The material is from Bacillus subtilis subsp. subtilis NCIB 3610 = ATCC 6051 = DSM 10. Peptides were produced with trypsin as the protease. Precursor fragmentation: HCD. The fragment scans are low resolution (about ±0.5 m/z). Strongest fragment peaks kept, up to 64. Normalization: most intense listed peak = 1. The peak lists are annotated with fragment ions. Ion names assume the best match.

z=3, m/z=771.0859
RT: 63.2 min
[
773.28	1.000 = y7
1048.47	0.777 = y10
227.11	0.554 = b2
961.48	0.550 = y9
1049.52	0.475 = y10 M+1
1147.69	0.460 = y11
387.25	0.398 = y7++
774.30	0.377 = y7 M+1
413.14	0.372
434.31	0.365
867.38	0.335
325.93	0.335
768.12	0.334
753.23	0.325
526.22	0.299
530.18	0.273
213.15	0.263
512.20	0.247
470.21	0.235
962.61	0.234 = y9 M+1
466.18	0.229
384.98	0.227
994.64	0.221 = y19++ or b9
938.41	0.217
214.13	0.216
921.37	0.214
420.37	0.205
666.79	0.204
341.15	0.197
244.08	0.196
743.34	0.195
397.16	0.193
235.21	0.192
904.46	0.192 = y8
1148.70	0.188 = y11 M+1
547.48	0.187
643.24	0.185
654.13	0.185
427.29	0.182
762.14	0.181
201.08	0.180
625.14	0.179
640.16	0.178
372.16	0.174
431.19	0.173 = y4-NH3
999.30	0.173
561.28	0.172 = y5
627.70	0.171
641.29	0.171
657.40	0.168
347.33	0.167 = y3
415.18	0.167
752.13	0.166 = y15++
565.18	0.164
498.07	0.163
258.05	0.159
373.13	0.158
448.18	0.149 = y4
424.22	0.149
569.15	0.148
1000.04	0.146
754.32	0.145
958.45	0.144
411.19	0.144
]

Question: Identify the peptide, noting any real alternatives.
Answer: ILPEWLGANVAVSGMPDLTSLK [confident, 99%]

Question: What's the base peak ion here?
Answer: For m/z 773.28, the assignment is y7: the last 7 residues (PDLTSLK), charge 1+.